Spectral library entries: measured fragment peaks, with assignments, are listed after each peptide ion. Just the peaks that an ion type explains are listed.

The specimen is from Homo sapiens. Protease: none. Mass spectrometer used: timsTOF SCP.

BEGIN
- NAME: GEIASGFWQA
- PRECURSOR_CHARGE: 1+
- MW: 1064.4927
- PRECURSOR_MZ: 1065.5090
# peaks
315.15	10 int WQ
334.15	9 int FW
404.20	29 y3
478.21	21 int SGFW
515.25	25 b6
519.23	9 int GFWQ
551.26	18 y4
608.29	11 y5
634.32	21 a7
644.30	24 b7-H2O
662.31	100 b7
678.30	14 y6-NH3
695.31	38 y6
820.40	24 a8
848.40	40 b8
976.45	51 b9
1047.49	46 precursor-H2O
END
Match probability: 99%

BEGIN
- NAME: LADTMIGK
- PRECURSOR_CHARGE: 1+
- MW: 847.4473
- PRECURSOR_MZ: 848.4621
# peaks
288.12	6 int ADT
300.16	10 b3
317.22	13 y3
383.20	21 b4-H2O
401.20	45 b4
419.16	10 int ADTM
448.26	22 y4
461.21	30 int DTMI
504.26	24 a5
505.25	11 a5 isotope
514.24	38 b5-H2O
532.24	100 b5
549.31	41 y5
627.32	13 b6-H2O
645.33	33 b6
664.34	11 y6
684.35	12 b7-H2O
702.34	14 b7
735.38	8 y7
830.43	16 precursor-H2O
END
Match probability: 99%

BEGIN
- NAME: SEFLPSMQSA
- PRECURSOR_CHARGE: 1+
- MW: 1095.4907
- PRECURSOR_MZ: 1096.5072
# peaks
217.09	5 b2
260.11	7 int MQ
364.16	6 b3
444.19	18 int PSMQ
523.22	5 y5
531.22	12 int PSMQS
574.27	5 b5
603.24	14 y6-NH3
620.27	100 y6
733.35	22 y7
774.35	10 b7-H2O
892.43	6 a8
920.42	14 b8
END
Match probability: 98%

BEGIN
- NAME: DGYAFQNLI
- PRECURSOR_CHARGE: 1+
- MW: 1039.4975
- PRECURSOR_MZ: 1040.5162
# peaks
276.14	15 int FQ
336.12	51 b3
347.17	12 int AFQ
390.18	36 int FQN
407.16	100 b4
461.22	19 int AFQN
469.27	13 y4-H2O
470.26	22 y4-NH3
487.28	17 y4
503.27	33 int FQNL
526.23	23 a5
554.23	44 b5
617.33	23 y5-NH3
654.29	21 a6
664.27	34 b6-H2O
682.28	22 b6
779.30	48 b7-NH3
796.33	48 b7
892.39	17 b8-NH3
909.41	42 b8
END
Match probability: 99%

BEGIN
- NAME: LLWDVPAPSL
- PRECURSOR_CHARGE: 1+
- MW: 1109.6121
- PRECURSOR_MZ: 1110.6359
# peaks
298.18	5 y3-H2O
302.11	15 int WD
316.19	72 y3
353.18	7 int PAPS
369.22	3 y4-H2O
387.23	14 y4
401.18	13 int WDV
413.26	5 b3
415.20	19 int LWD
466.27	4 y5-H2O
484.28	100 y5
514.27	25 int LWDV
528.28	67 b4
583.35	14 y6
599.36	12 a5
627.35	31 b5
795.43	3 b7
END
Match probability: 99%

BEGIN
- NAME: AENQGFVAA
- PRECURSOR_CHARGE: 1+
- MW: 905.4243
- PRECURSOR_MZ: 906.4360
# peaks
443.19	11 b4
464.25	8 y5
483.19	9 b5-NH3
500.21	19 b5
592.31	11 y6
619.28	30 a6
629.27	16 b6-H2O
630.25	67 b6-NH3
647.28	100 b6
706.36	12 y7
718.35	35 a7
719.34	14 a7 isotope
728.33	10 b7-H2O
729.32	63 b7-NH3
746.34	78 b7
789.39	13 a8
800.36	26 b8-NH3
817.39	54 b8
END
Match probability: 99%